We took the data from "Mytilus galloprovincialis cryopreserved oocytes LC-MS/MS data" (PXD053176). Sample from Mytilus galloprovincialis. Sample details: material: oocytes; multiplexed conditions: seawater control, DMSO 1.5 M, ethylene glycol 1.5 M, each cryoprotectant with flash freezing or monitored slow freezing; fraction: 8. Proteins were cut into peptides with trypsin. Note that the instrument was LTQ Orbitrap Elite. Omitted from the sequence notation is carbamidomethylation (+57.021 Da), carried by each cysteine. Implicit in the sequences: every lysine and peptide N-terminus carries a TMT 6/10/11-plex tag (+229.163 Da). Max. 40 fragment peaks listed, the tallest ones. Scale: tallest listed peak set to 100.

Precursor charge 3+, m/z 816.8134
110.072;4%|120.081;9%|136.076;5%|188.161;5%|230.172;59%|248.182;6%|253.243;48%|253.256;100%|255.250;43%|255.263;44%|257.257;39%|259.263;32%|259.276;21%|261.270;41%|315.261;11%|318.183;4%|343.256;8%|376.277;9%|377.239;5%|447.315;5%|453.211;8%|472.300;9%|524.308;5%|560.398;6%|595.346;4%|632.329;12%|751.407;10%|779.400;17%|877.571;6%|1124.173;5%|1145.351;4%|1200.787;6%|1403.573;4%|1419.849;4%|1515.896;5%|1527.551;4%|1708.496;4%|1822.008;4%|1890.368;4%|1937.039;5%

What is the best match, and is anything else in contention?
IECFPSERPLLGFLLAK (99%)

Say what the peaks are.
230.172 (cleaved tag), 779.400 (b4), 632.329 (b3), 315.261 (a1), 751.407 (a4), 120.081 (imm(F)), 376.277 (y1), 472.300 (b2), 343.256 (b1), 560.398 (y3), 877.571 (y6), 1200.787 (y9), 447.315 (y2)

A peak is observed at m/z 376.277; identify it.
The identity of the m/z 376.277 peak is y1: the last residue (K), charge 1+.

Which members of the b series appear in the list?
b1, b2, b3 and b4.

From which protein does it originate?
DNA-directed DNA polymerase (MGAL_10B019236, A0A8B6GA47), residues 546 to 562; the same sequence is also encoded elsewhere (other genes: 1).

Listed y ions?
y1, y2, y3, y6 and y9.